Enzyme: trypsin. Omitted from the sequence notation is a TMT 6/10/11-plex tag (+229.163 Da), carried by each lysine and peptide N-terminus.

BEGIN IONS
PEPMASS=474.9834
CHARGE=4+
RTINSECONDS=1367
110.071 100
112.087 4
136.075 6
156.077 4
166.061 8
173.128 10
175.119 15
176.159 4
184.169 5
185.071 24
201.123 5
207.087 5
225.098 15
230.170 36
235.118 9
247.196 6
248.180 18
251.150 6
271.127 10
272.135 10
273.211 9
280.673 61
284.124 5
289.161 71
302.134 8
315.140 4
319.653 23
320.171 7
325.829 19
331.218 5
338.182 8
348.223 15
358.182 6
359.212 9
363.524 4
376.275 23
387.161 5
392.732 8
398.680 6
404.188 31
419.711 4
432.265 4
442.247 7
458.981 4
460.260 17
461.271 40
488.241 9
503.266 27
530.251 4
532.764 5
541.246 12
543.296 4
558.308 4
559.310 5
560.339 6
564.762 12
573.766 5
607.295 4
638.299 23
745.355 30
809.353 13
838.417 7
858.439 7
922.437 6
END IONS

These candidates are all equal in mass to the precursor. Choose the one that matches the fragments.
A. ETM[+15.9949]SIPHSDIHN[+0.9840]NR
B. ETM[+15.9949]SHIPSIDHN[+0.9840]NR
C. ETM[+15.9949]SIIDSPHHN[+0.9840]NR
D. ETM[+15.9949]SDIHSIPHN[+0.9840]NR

The answer is D. b and y ions matched to peaks: 8 for A, 8 for B, 8 for C and 19 for D.

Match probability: 99%
Peak identities: 110.071 H immonium | 112.087 R-NH3 immonium | 173.128 internal SI-CO | 175.119 y1 | 201.123 internal SI | 207.087 internal HS-H2O | 225.098 internal HS | 230.170 intact tag | 235.118 internal PH | 251.150 internal IH | 271.127 y4++ | 272.135 y2-NH3 | 289.161 y2 | 319.653 y5++ | 320.171 internal IHS-H2O | 325.829 y8+++ | 331.218 a1 | 338.182 internal IHS | 359.212 b1 | 363.524 y9+++ | 387.161 y3-NH3 | 404.188 y3 | 419.711 y7++ | 432.265 a2 | 442.247 b2-H2O | 458.981 parent-CH4SO++++ | 460.260 b2 | 488.241 y8++ | 530.251 b7++ | 541.246 y4 | 543.296 b3-CH4SO | 564.762 b8-H2O++ | 573.766 b8++ | 607.295 b3 | 638.299 y5 | 745.355 b5-CH4SO | 809.353 b5 | 838.417 y7 | 858.439 b6-CH4SO | 922.437 b6